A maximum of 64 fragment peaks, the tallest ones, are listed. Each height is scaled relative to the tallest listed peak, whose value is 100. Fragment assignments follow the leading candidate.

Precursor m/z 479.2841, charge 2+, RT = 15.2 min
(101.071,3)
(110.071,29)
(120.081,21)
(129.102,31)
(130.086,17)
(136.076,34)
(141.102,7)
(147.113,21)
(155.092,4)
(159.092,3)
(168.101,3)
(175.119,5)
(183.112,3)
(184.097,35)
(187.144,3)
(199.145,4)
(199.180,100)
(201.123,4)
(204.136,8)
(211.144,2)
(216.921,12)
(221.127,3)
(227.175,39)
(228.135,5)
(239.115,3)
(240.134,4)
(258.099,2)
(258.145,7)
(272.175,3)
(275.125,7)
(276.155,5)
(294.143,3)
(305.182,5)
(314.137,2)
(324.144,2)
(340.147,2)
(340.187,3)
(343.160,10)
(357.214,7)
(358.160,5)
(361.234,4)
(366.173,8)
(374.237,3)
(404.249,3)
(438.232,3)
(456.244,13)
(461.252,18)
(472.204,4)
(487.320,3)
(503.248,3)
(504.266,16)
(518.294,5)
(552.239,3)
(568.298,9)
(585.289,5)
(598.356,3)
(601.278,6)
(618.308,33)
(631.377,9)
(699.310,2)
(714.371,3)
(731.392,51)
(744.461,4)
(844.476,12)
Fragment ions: [(147.113, "y1+"), (276.155, "y2+"), (504.266, "y3+"), (618.308, "y4+"), (731.392, "y5+"), (844.476, "y6+"), (227.175, "b2+"), (129.102, "y1-H2O+"), (130.086, "y1-NH3+"), (258.145, "y2-H2O+"), (601.278, "y4-NH3+"), (714.371, "y5-NH3+"), (199.180, "a2+"), (228.135, "int. IN"), (340.147, "int. K(succ)E-H2O"), (343.160, "int. NK(succ)"), (358.160, "int. K(succ)E"), (456.244, "int. INK(succ)"), (472.204, "int. NK(succ)E"), (585.289, "int. INK(succ)E")]
Assignment: LLINK(succ)EK
P(correct): 99%
Other possibilities: -
Modifications: succinylation on K5; Formula: C43H76N10O14; Monoisotopic mass: 956.5542 Da; Error: -0.6 ppm; Matched intensity: 56%; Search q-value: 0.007; From protein: NAD-dependent protein deacetylase sirtuin-2 (Sirt2, Q8VDQ8); Position in protein: 283-289; Precursor neutral mass: 956.554 Da; Stretches of unproven order: none

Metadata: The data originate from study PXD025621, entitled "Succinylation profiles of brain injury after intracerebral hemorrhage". The biological material was derived from Mus musculus. The study asks how lysine succinylation of brain proteins changes after intracerebral hemorrhage in mice. Hemorrhage was induced by collagenase injection into the left striatum, with saline-injected sham controls. Brain tissue was taken 3 days later for label-free quantitative succinylproteomics, with three biological replicates per group. Recorded for this sample: strain: C57BL/6; material: brain tissue; treatment: sham (saline injection); time: 3 days after surgery; extract: succinyllysine-enriched peptides. Digest: trypsin. Data were collected with HCD fragmentation on Q Exactive HF.